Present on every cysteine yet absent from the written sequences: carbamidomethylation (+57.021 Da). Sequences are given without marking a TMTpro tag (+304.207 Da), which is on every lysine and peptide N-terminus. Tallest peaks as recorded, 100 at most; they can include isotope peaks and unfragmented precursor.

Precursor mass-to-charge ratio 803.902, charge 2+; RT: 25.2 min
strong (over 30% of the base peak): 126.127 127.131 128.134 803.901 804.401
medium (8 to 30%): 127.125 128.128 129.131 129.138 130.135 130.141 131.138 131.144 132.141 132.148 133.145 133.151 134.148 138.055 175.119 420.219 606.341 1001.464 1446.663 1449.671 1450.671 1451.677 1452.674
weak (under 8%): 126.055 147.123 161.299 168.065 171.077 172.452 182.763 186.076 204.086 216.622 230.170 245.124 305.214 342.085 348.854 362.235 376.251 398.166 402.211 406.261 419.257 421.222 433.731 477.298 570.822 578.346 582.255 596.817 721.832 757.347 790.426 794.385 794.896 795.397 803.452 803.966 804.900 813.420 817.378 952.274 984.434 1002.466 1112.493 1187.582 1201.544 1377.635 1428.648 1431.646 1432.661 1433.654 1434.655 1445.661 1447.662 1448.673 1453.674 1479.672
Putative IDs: {"TAEPSPGQDGTSR": "99%"}
Molecular formula: C59[13C]7H108N18[15N]2O26
Share of listed intensity explained: 75%
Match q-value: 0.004
From protein: PALM2-AKAP2 fusion protein (PALM2AKAP2, Q9Y2D5)
Location: 151-163
Taxon: Homo sapiens
Stretches of unproven order: P4-S5, P6-D9, G10-S12
Fragment matches:
803.90	precursor++
126.13	reporter
804.40	precursor++ M+1
127.13	reporter
128.13	reporter
129.14	reporter
130.14	reporter
420.22	y4
1001.46	y10
132.14	reporter
128.13	reporter
131.14	reporter
130.14	reporter
129.13	reporter
127.13	reporter
134.15	reporter
133.15	reporter
131.14	reporter
132.15	reporter
606.34	b3
133.15	reporter
175.12	y1
1201.54	y12
794.90	precursor-H2O++
817.38	y8
1002.47	y10 M+1
790.43	b5
1187.58	b9
406.26	b1
477.30	b2
578.35	a3
398.17	internal-PGQD
305.21	tag ion
1112.49	y11-H2O
984.43	y10-NH3
804.90	precursor++ M+2
795.40	precursor-H2O++ M+1
421.22	y4 M+1
245.12	y2-NH3
402.21	y4-H2O

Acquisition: The sample was taken from Homo sapiens. Cleaved with trypsin. Instrument: Orbitrap Exploris 480 (fragmentation by HCD).